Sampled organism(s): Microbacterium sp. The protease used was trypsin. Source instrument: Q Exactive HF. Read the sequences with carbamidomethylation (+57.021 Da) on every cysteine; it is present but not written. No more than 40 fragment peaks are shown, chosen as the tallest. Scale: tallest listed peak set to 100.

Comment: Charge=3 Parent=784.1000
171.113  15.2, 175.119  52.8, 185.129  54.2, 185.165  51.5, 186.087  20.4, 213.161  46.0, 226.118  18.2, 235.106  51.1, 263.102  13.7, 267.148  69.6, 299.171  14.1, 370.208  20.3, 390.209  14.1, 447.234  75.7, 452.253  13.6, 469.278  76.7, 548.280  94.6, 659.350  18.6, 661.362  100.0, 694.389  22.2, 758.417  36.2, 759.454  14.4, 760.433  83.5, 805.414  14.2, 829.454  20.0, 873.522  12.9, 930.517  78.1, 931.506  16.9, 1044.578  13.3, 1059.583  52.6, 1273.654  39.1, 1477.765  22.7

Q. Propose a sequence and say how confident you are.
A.
1. ALGQVPQPGATATVEGLVLTGGASR (0.99)

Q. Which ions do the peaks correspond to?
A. 171.11 is int LG, 175.12 is y1, 185.13 is b2, 185.17 is int LV-CO, 186.09 is int GQ, 213.16 is int LV, 226.12 is int PQ, 299.17 is int LGQ, 370.21 is b4, 390.21 is y4, 447.23 is y5, 452.25 is b5-NH3, 469.28 is b5, 548.28 is y6, 661.36 is y7, 694.39 is b7, 760.43 is y8, 873.52 is y9, 1059.58 is y11, 1477.77 is b16

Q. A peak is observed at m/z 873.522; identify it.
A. The signal at m/z 873.522 is annotated y9: the last 9 residues (LVLTGGASR), charge 1+.